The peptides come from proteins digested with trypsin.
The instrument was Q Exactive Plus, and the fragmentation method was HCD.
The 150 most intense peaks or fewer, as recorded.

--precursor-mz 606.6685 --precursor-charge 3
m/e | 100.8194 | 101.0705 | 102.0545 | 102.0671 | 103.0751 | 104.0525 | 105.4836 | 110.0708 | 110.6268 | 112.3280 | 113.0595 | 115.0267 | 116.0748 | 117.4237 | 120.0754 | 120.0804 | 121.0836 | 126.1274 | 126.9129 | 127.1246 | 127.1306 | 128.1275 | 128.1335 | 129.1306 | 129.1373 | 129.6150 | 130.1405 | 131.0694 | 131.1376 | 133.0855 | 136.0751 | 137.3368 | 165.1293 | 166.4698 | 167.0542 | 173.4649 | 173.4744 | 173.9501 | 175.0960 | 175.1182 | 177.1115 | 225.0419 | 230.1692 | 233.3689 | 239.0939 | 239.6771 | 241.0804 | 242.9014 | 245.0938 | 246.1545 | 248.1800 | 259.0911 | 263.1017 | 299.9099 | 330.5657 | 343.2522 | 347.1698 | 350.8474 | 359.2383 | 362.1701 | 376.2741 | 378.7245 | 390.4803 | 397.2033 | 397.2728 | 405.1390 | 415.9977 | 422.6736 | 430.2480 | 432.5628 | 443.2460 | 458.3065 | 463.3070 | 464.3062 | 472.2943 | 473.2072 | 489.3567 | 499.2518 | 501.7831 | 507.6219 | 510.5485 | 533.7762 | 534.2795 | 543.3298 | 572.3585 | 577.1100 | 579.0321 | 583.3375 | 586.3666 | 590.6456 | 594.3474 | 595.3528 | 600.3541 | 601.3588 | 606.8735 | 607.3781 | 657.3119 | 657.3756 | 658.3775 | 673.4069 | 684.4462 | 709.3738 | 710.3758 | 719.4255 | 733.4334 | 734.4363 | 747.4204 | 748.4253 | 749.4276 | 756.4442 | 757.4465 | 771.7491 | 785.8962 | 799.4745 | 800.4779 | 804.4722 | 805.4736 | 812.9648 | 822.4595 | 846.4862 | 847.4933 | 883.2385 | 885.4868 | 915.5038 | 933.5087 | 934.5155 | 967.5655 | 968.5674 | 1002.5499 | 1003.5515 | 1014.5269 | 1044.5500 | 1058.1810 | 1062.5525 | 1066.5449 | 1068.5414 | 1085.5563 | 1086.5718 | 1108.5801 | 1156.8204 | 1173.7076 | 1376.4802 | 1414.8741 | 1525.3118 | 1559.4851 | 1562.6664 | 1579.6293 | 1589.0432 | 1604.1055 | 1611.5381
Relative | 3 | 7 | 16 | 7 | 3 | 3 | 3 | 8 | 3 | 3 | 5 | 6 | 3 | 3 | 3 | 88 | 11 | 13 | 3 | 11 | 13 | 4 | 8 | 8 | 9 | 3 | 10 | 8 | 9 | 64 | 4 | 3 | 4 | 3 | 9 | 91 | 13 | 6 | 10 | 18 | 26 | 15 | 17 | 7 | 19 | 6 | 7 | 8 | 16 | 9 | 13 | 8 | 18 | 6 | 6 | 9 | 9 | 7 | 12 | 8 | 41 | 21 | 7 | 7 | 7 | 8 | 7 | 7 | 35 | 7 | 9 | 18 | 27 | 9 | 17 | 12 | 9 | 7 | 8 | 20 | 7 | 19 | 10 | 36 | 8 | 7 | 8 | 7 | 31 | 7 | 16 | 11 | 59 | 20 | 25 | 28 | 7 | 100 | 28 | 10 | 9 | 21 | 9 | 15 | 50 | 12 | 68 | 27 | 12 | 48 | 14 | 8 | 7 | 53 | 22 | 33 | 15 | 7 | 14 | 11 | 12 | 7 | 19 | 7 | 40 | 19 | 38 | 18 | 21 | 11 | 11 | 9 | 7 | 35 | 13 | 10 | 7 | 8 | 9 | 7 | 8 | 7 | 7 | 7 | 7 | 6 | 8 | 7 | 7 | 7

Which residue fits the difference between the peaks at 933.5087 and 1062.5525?
They sit 129.0438 apart, and that matches glutamate (E) (residue mass 129.0426).

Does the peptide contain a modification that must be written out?
Yes, the peptide bears a TMT 6/10/11-plex tag on the N-terminus.

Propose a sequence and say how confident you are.
(tmt)-EAINVEEAFQVIAR 99%

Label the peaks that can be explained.
101.07 = immonium Q, 102.05 = immonium E, 120.08 = immonium F, 121.08 = immonium F M+1, 126.13 = tag reporter, 127.12 = tag reporter, 127.13 = tag reporter, 128.13 = tag reporter, 128.13 = tag reporter, 129.13 = tag reporter, 129.14 = tag reporter, 130.14 = tag reporter, 131.14 = tag reporter, 175.12 = y1, 230.17 = tag ion, 246.15 = y2, 347.17 = int AFQ, 359.24 = y3, 430.25 = b2, 458.31 = y4, 543.33 = b3, 586.37 = y5, 657.38 = b4, 658.38 = b4 M+1, 733.43 = y6, 734.44 = y6 M+1, 756.44 = b5, 757.45 = b5 M+1, 804.47 = y7, 805.47 = y7 M+1, 885.49 = b6, 915.50 = y8-H2O, 933.51 = y8, 934.52 = y8 M+1, 1014.53 = b7, 1044.55 = y9-H2O, 1062.55 = y9, 1068.54 = b8-NH3, 1085.56 = b8

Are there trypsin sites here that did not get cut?
None were missed.

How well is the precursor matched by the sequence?
Calc. m/z 606.6701, error -2.7 ppm.

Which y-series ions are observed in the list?
y1, y2, y3, y4, y5, y6, y7, y8 and y9.

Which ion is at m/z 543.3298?
The ion b3 gives the peak at m/z 543.3298; it corresponds to the first 3 residues (EAI), charge 1+.